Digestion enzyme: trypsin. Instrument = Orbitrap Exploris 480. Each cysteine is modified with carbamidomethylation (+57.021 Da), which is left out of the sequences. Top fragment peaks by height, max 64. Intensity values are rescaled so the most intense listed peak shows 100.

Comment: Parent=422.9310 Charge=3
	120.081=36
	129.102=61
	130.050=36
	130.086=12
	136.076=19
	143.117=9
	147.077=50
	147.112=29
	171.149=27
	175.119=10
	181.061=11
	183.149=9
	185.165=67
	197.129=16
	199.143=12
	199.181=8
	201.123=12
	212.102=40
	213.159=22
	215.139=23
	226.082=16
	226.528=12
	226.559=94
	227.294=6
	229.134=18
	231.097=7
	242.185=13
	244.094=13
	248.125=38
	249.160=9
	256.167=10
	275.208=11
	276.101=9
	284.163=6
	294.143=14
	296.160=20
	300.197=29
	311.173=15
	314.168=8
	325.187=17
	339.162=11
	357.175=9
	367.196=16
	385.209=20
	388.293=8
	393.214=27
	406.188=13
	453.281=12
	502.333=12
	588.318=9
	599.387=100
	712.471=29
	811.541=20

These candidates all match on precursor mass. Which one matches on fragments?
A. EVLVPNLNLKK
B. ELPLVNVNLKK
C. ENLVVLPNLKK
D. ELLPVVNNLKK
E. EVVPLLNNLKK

C.

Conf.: 99%
Peaks accounted for:
* 129.102 = y1-18
* 130.086 = y1-17
* 147.112 = y1
* 226.082 = b2-18
* 244.094 = b2
* 275.208 = y2
* 300.197 = y5^2
* 325.187 = internal LPN
* 339.162 = b3-18
* 357.175 = b3
* 388.293 = y3
* 453.281 = internal PNLK
* 502.333 = y4
* 599.387 = y5
* 712.471 = y6
* 811.541 = y7